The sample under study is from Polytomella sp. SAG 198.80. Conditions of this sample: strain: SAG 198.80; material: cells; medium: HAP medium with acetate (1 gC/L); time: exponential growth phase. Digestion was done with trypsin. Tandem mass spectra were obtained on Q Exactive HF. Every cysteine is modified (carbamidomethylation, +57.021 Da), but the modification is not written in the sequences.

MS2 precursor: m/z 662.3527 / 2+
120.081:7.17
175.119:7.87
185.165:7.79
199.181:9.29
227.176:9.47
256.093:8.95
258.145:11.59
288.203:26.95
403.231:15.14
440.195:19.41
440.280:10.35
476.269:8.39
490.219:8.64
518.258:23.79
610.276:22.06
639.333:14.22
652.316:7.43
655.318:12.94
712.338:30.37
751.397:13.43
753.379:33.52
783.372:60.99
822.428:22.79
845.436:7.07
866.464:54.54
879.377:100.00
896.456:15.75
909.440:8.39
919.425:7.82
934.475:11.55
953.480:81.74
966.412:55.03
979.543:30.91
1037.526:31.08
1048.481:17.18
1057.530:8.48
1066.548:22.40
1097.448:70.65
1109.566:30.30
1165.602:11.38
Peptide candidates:
- SGLLGIAGHN[Deamidated]DLR: 0.99
Modified residues: deamidation on N10; Molecular formula: C56H94N18O19; Theoretical neutral mass: 1322.6943 Da; Intensity explained: 30%; Bond coverage: 10 of 12; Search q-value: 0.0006; Measured neutral mass: 1322.691 Da; Order not shown by the fragments: S1-L3
Assignments: y1 at 175.119, b3 at 258.145, y2 at 288.203, y3 at 403.231, y4 at 518.258, y5 at 655.318, y6 at 712.338, y7 at 783.372, y8 at 896.456, y9 at 953.480